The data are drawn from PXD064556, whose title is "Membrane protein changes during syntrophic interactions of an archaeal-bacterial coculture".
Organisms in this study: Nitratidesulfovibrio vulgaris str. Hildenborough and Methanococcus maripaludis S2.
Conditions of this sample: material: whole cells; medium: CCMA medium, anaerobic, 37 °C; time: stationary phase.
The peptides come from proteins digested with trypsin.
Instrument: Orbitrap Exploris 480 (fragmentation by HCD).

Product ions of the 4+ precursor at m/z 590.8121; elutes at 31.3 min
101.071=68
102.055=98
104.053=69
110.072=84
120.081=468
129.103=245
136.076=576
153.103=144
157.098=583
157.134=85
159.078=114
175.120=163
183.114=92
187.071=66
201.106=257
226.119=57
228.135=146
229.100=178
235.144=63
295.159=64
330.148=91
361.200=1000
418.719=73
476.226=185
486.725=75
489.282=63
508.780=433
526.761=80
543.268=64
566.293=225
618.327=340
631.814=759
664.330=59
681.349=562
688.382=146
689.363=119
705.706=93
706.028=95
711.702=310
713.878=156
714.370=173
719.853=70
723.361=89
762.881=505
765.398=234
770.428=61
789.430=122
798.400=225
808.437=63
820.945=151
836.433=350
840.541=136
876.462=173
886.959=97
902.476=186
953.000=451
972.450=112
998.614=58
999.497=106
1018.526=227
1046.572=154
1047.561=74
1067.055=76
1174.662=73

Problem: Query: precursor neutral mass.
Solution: Result 2359.219 Da; calc: (m/z − 1.00728) × 4.

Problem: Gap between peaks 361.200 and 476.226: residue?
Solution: Taking the difference yields 115.026, in agreement with aspartate (D), residue mass 115.027.

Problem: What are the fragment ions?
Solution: imm M 104.05 | imm H 110.07 | a2 129.10 | imm Y 136.08 | b2 157.10 | y1 175.12 | int PM-CO 201.11 | int GAP 226.12 | b3 228.14 | int PM 229.10 | y4^2+ 295.16 | int PMT 330.15 | y2 361.20 | y3 476.23 | y5 688.38 | y18^3+ 711.70 | y12^2+ 713.88 | y13^2+ 770.43 | y6 789.43 | y14^2+ 820.95 | y7 876.46 | y15^2+ 902.48 | y16^2+ 953.00 | y17^2+ 1018.53 | y9 1046.57 | y18^2+ 1067.06 | y10 1174.66

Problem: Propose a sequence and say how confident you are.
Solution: VGAPMTYTIHDKGLSTVIDWR
Reliability: 0.99

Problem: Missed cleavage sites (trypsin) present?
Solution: n = 1; after K12.